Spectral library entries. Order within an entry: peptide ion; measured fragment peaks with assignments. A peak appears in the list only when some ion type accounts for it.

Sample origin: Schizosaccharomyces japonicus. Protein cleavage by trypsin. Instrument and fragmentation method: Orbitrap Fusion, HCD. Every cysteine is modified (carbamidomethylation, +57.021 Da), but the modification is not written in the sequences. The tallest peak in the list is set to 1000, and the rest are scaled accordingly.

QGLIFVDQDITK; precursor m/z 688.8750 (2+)
(120.081 57) <imm. F>
(186.087 115) <b2>
(281.161 81) <b3-H2O>
(299.172 315) <b3>
(395.231 138) <b4-NH3>
(476.274 63) <y4>
(604.331 114) <y5>
(679.871 601) <precursor-H2O 2+>
(719.359 351) <y6>
(818.427 403) <y7>
(965.493 1000) <y8>
(1078.578 414) <y9>
Confidence in the match: 0.99

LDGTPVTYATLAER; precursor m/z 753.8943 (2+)
(112.086 21) <imm. R-NH3>
(169.133 55) <internal-PV-CO>
(197.128 41) <internal-PV>
(201.121 28) <a2>
(229.117 93) <b2>
(286.138 63) <b3>
(298.175 45) <internal-TPV>
(359.192 67) <a4>
(369.176 60) <b4-H2O>
(387.187 97) <b4>
(488.282 36) <y4>
(551.798 59) <y10-H2O 2+>
(560.803 289) <y10 2+>
(561.303 312) <y10 2+ M+1>
(589.329 100) <y5>
(660.365 143) <y6>
(745.386 52) <precursor-NH3 2+>
(823.428 229) <y7>
(924.476 461) <y8>
(1023.543 105) <y9>
(1024.542 123) <y9 M+1>
(1120.598 1000) <y10>
Confidence in the match: 0.99

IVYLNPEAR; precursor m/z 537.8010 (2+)
(136.075 79) <imm. Y>
(185.164 226) <a2>
(213.159 114) <b2>
(246.157 36) <y2>
(376.222 89) <b3>
(472.251 194) <y4>
(569.272 36) <y5-NH3>
(586.293 380) <y5>
(699.378 231) <y6>
(862.441 1000) <y7>
(961.512 122) <y8>
Confidence in the match: 0.99